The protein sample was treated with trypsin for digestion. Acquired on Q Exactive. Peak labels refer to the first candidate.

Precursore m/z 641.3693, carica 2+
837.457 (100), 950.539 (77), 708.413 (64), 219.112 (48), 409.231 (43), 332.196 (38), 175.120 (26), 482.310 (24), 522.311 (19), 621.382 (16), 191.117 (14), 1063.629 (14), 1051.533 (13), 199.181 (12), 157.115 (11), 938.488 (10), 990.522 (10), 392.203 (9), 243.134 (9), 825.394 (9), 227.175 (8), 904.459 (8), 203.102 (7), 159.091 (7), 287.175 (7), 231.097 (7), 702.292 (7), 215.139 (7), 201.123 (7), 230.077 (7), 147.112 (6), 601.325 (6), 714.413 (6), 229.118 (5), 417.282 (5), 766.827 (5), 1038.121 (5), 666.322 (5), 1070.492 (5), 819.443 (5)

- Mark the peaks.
  175.120  y1 +R
409.231  y3 +PH
522.311  y4 +L
621.382  y5 +V
708.413  y6 +S
837.457  y7 +E
950.539  y8 +L
1063.629  y9 +I
219.112  b2 +FA
332.196  b3 +I
392.203  y3-17
819.443  y7-18
191.117  a2
199.181  int(IL-28)
215.139  int(LE-28)
227.175  int(IL)
243.134  int(LE)

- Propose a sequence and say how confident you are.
    FAILESVLPHR: 99%

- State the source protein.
  Transducin/WD40 repeat-like superfamily protein (TWD40-2, F4KIH8), residues 531 to 541 (other genes whose proteins hold it: 6).

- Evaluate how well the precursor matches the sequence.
  Taking 641.3693 as the calculated m/z, the error equals 0.0 ppm.

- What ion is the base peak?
  The peak at m/z 837.457 comes from y7, that is, the last 7 residues (ESVLPHR), charge 1+.